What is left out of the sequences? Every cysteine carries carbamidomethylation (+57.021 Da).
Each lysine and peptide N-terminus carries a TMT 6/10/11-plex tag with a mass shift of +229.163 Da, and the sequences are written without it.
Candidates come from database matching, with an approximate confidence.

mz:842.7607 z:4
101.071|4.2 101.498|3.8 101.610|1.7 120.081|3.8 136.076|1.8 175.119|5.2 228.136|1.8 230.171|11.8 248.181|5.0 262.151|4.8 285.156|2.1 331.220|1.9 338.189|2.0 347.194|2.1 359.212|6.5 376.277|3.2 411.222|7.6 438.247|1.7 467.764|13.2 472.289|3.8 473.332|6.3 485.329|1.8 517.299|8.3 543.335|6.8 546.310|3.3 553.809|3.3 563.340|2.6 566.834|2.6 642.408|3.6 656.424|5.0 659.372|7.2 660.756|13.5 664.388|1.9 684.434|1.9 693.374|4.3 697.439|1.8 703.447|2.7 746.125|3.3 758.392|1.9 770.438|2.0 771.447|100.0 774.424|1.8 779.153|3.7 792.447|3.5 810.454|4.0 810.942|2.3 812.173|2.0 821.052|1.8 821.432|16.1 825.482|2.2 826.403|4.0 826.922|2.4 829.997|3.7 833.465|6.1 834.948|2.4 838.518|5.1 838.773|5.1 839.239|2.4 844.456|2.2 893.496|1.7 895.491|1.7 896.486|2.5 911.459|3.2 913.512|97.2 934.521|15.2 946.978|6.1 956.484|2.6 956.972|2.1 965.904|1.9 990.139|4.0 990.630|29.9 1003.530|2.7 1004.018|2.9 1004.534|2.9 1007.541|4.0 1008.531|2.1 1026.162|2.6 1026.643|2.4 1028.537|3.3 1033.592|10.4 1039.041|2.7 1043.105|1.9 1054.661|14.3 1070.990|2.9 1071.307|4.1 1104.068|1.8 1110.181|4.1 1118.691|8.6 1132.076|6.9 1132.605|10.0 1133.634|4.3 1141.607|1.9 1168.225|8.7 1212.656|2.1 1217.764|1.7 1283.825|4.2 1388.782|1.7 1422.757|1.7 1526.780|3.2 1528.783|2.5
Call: TQSFQLVVQGAPELKPNEIKPK
Match probability: 99%
Modifications: only the fixed ones
Explained intensity: 30%
Cleavages seen: 13 of 21
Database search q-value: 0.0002
Protein match: Basal cell adhesion molecule (Bcam, Q9ESS6)
Organism: Rattus norvegicus
Peak labels:
y11²⁺ 990.630
b5 821.432
b6 934.521
y13²⁺ 1054.661
y11³⁺ 660.756
tag ion 230.171
b7 1033.592
y15²⁺ 1168.225
y14²⁺ 1118.691
y2 473.332
b4 693.374
imm(Q) 101.071
y7 1283.825
y14-NH3²⁺ 1110.181
imm(F) 120.081
y15³⁺ 779.153
y7²⁺ 642.408
y14³⁺ 746.125
b3 546.310
y1 376.277
y13³⁺ 703.447
y12²⁺ 1026.162
int VQG 285.156
y16³⁺ 812.173
b20³⁺ 965.904
b1 331.220
y12³⁺ 684.434
b15²⁺ 1043.105
y16²⁺ 1217.764
b11 1388.782

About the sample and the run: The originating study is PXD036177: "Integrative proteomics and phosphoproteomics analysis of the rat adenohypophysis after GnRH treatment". Species: Rattus norvegicus. Conditions of this sample: material: adenohypophysis; multiplexed conditions: negative control and GnRH (gonadorelin) treated. Digestion of the proteins employed trypsin. The instrument was Q Exactive HF, and the fragmentation method was HCD.